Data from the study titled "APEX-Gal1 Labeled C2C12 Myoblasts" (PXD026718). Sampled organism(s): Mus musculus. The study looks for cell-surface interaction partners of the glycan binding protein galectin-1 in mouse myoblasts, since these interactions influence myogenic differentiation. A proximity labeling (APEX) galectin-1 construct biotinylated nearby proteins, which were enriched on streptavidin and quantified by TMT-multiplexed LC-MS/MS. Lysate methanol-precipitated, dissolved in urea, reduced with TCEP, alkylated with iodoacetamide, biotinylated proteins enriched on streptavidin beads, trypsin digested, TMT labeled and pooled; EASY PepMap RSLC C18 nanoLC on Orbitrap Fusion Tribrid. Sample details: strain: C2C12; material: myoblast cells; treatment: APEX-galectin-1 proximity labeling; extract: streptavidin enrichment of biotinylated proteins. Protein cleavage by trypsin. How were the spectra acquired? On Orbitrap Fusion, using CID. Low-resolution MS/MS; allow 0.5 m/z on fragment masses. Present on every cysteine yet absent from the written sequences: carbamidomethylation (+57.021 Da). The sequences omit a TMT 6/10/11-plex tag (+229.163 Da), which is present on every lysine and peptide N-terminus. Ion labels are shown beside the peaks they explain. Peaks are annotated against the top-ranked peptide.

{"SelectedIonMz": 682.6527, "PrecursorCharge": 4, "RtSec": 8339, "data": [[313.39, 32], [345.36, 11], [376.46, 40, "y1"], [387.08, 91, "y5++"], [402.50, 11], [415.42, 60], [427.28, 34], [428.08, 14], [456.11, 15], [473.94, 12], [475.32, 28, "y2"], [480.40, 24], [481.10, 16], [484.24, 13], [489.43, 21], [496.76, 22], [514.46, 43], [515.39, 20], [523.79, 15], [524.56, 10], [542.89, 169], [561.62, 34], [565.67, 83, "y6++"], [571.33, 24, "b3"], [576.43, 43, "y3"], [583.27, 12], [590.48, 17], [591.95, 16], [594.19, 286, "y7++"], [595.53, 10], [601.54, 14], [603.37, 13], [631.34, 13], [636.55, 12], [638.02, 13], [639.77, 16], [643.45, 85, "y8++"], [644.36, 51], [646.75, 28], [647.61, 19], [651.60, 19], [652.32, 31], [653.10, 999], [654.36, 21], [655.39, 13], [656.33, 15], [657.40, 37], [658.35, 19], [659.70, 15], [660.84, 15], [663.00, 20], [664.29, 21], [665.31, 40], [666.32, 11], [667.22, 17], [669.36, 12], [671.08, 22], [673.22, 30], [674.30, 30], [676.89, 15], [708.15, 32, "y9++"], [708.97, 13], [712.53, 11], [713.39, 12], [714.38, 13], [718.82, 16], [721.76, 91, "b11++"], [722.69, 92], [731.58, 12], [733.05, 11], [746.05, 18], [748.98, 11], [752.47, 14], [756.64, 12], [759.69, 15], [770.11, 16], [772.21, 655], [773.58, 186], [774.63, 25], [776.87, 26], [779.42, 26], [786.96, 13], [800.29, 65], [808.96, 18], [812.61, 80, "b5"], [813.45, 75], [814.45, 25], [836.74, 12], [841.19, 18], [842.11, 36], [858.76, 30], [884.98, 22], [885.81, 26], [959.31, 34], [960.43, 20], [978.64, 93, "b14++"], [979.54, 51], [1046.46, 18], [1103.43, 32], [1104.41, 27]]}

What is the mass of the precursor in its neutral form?
2726.582 Da, obtained as 4 × (m/z − 1.00728).

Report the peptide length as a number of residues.
The peptide has 19 residues.

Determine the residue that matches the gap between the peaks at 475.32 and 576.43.
A difference of 101.11 is observed; it matches threonine (T), residue mass 101.05.

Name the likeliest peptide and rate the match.
  DPEIQFSGPLEVGKPVTVK: 0.99

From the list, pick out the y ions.
y1, y2, y3, y5, y6, y7, y8 and y9.

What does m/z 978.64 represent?
mz=978.64; ion=b14++; description=the first 14 residues (DPEIQFSGPLEVGK), charge 2+

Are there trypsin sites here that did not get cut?
No, none.

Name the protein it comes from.
Vascular cell adhesion protein 1 (Vcam1, P29533), residues 118 to 136; the same sequence is also encoded elsewhere (other genes: 1).